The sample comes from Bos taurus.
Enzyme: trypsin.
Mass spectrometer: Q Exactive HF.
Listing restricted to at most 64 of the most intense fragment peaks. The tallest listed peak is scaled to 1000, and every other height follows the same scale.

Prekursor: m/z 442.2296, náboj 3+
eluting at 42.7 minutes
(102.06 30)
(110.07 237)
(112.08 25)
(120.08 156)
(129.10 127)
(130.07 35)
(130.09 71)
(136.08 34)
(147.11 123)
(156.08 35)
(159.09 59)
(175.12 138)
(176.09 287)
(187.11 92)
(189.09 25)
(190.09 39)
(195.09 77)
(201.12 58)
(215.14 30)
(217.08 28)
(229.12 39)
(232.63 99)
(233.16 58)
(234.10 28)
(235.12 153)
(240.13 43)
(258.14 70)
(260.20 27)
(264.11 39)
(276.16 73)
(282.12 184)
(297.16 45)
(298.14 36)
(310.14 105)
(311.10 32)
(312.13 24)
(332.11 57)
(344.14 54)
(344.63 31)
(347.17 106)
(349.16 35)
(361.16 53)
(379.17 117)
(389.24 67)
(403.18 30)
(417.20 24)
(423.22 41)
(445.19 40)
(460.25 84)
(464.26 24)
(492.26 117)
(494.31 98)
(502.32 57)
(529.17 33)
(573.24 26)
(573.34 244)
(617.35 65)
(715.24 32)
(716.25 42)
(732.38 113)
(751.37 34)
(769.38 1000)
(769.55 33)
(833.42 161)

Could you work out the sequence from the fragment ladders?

Neutral precursor mass: 1323.667 Da, from m/z 442.2296 at charge 3+.

y-ion ladder, read starting at the C-terminus, from H2O plus a proton (19.018):
y1 147.11: +128.09 = K
y2 276.16: +129.05 = E
y3 389.24: +113.08 = L/I
y4 502.32: +113.08 = L/I
y5 617.35: +115.03 = D
y6 732.38: +115.03 = D
y7 833.42: +101.04 = T
Gap from the last y ion to MH+: 491.25 = unidentified residues

b fragments, read from the N-terminus, starting with one proton (1.007):
b2 195.09: +194.08 = perhaps G + H (order unknown)
b3 282.12: +87.03 = S
b4 379.17: +97.05 = P
b5 492.26: +113.09 = L/I

Combined: <gap 194.08>SPLTDDLLEK. These steps give only the mass of each gap. L = Leu or Ile.

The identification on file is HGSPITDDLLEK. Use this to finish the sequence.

194.08 Da is HG, whose residues add up to 194.080.
Its calculated mass is 1323.667 Da, and the precursor gives 1323.667.

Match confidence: almost certain
Explained peaks: y1 147.11, y2 276.16, y3 389.24, y4 502.32, y5 617.35, y6 732.38, y7 833.42, b2 195.09, b3 282.12, b4 379.17, b4++ 190.09, b5 492.26, b6++ 297.16, y1-H2O 129.10, y1-NH3 130.09, y2-H2O 258.14, y2-NH3++ 130.07, b3-H2O 264.11, b4-H2O 361.16, b8-H2O++ 403.18, a5 464.26, int(TDD) 332.11, int(DDL) 344.14, int(ITDD) 445.19, imm(E) 102.06, imm(H) 110.07